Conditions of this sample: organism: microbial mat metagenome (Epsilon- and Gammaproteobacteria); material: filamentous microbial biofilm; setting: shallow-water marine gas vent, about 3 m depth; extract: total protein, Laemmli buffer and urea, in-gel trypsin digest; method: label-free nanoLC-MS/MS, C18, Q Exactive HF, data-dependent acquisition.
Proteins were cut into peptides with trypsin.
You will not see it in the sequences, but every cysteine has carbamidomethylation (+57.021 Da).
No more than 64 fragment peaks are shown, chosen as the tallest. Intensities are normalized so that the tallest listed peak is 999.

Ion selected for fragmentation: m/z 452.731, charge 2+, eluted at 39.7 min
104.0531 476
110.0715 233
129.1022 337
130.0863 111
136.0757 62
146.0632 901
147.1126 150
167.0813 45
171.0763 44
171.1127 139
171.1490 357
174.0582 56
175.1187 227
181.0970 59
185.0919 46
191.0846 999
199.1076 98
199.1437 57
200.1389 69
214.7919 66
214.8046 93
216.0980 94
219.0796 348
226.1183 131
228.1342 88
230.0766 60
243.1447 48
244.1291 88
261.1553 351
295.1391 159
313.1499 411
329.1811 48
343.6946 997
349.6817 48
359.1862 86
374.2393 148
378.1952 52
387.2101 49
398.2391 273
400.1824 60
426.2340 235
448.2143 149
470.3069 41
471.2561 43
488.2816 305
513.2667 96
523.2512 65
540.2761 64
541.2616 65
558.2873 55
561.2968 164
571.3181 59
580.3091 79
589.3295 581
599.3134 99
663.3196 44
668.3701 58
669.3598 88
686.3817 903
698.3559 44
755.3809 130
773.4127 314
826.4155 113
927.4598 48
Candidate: MSPTNINK [99%]
Elemental formula: C37H65N11O13S; Matched intensity: 67%; Order not fixed by the main ion series: none
Marked peaks: 104.0531 -> immonium M; 129.1022 -> y1-H2O; 130.0863 -> y1-NH3; 147.1126 -> y1; 167.0813 -> int. SP-H2O; 171.1127 -> int. PT-CO; 181.0970 -> int. PT-H2O; 185.0919 -> int. SP; 191.0846 -> a2; 199.1076 -> int. PT; 200.1389 -> int. NI-CO; 216.0980 -> int. TN; 219.0796 -> b2; 228.1342 -> int. NI; 243.1447 -> y2-H2O; 244.1291 -> y2-NH3; 261.1553 -> y2; 295.1391 -> int. PTN-H2O; 313.1499 -> int. PTN; 329.1811 -> int. TNI; 343.6946 -> y6²⁺; 374.2393 -> y3; 387.2101 -> y7²⁺; 400.1824 -> int. SPTN; 426.2340 -> int. PTNI; 471.2561 -> y4-NH3; 488.2816 -> y4; 540.2761 -> int. PTNIN; 571.3181 -> y5-H2O; 589.3295 -> y5; 668.3701 -> y6-H2O; 669.3598 -> y6-NH3; 686.3817 -> y6; 773.4127 -> y7